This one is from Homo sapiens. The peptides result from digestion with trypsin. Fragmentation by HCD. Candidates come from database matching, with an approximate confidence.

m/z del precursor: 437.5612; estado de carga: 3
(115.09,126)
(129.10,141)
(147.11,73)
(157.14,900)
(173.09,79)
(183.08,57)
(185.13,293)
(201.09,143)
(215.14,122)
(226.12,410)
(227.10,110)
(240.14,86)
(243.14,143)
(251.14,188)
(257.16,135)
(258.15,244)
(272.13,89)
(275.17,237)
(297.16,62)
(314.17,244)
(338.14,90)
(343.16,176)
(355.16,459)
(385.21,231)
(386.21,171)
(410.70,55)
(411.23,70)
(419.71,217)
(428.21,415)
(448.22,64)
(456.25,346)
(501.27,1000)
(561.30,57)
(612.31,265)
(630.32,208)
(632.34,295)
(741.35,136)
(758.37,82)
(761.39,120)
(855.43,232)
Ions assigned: y1-H2O 129.10; y1 147.11; a2 157.14; internal EA-CO 173.09; internal EA-H2O 183.08; b2 185.13; internal EA 201.09; internal IE-CO 215.14; internal PQ 226.12; internal EP 227.10; internal AAP 240.14; internal IE 243.14; y4^2 251.14; y2-H2O 257.16; y2-NH3 258.15; internal EAA 272.13; y2 275.17; internal APQ 297.16; b3 314.17; internal PQE 355.16; b4 385.21; y3-H2O 386.21; y7-NH3^2 419.71; y7^2 428.21; b5 456.25; y4 501.27; y5-H2O 612.31; y5 630.32; y6-NH3 741.35; y6 758.37; y7 855.43
Rank 1: AIEAAPQEPEQK (99%)
Mods: none
Chemical formula: C56H91N15O21
Theoretical neutral mass: 1309.6514 Da
Matched intensity: 88%
Bonds covered: 9 of 11
Species: Homo sapiens
Measured neutral mass: 1309.662 Da
Residues the ladder does not order: A1-I2, P9-E10